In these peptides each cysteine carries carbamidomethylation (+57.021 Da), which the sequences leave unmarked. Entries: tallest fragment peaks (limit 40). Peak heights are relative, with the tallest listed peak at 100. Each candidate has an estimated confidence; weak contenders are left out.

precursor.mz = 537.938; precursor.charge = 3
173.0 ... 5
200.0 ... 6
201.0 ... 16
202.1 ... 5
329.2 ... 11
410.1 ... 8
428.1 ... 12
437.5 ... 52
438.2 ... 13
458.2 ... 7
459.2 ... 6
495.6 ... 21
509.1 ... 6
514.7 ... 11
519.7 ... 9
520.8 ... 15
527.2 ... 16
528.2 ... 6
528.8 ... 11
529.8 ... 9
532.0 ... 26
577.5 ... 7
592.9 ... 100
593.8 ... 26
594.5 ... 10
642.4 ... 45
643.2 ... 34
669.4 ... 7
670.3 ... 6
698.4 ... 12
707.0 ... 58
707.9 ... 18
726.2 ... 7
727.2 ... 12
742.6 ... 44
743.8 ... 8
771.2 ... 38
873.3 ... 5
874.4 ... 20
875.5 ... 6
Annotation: 458.2 y9^2, 514.7 y10^2, 592.9 y12^2, 642.4 y13^2, 707.0 y14^2, 742.6 y15^2, 200.0 b3, 329.2 b4, 428.1 b5, 527.2 b6, 410.1 b5-H2O, 509.1 b6-H2O, 771.2 y7 or y16^2, 532.0 parent-H2O^3, 528.2 b6 M+1
Proposed sequence: AGAEVVGISGDDVASHK [99%]
Explained intensity: 54% | Bonds covered: 7 of 16 | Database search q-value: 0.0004

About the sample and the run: Proteolysis was carried out with trypsin. Frag. method: CID. Fragment masses are of low resolution, good to about 0.5 m/z.